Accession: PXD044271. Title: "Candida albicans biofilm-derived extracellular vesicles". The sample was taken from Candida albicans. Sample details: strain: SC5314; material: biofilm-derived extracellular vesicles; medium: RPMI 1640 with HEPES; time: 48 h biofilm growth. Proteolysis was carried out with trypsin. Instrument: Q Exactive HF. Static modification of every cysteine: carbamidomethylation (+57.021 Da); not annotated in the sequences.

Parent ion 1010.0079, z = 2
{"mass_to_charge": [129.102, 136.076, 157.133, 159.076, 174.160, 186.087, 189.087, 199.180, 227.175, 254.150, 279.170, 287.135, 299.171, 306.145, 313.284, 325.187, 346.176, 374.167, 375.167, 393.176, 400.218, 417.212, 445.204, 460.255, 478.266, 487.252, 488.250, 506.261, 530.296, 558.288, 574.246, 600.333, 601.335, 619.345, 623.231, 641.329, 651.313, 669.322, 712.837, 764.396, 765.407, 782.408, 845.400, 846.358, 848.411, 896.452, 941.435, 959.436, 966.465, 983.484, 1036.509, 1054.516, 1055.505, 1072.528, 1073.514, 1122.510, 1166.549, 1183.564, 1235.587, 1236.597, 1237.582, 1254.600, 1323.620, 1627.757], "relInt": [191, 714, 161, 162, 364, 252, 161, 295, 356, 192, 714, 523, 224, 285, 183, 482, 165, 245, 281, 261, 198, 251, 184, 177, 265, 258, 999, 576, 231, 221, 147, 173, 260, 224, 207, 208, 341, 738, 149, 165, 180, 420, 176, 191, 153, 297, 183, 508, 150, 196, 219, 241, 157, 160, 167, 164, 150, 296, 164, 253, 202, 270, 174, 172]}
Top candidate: AAYSLYLNSAEASTGQIIF
Assignment confidence: 99%
Could also be: none found
Molecular formula: C92H139N21O30
Calculated monoisotopic mass: 2017.9997 Da
Matched intensity: 63%
Protein: Secreted aspartic protease 5 (SAP5, P43094)
Position in protein: 230-248
Protein's organism: Candida albicans
Measured neutral mass: 2018.001 Da
Peptide ends: one end was not made by the enzyme
Residues the ladder does not order: A1-Y3, S13-Q16, I18-F19
Peak labels:
m/z 136.076: immonium Y
m/z 159.076: internal SA
m/z 186.087: internal GQ
m/z 189.087: internal ST
m/z 199.180: internal II-CO
m/z 227.175: internal II
m/z 279.170: y2
m/z 287.135: internal TGQ
m/z 299.171: internal GQI
m/z 306.145: b3
m/z 374.167: internal STGQ
m/z 375.167: b4-H2O
m/z 393.176: b4
m/z 400.218: internal TGQI
m/z 478.266: a5
m/z 488.250: b5-H2O
m/z 506.261: b5
m/z 641.329: a6
m/z 651.313: b6-H2O
m/z 669.322: b6
m/z 764.396: b7-H2O
m/z 765.407: y7
m/z 782.408: b7
m/z 896.452: b8
m/z 966.465: b9-NH3
m/z 983.484: b9
m/z 1036.509: b10-H2O
m/z 1054.516: b10
m/z 1166.549: b11-NH3
m/z 1183.564: b11
m/z 1236.597: b12-H2O
m/z 1254.600: b12
m/z 1323.620: b13-H2O
m/z 1627.757: b16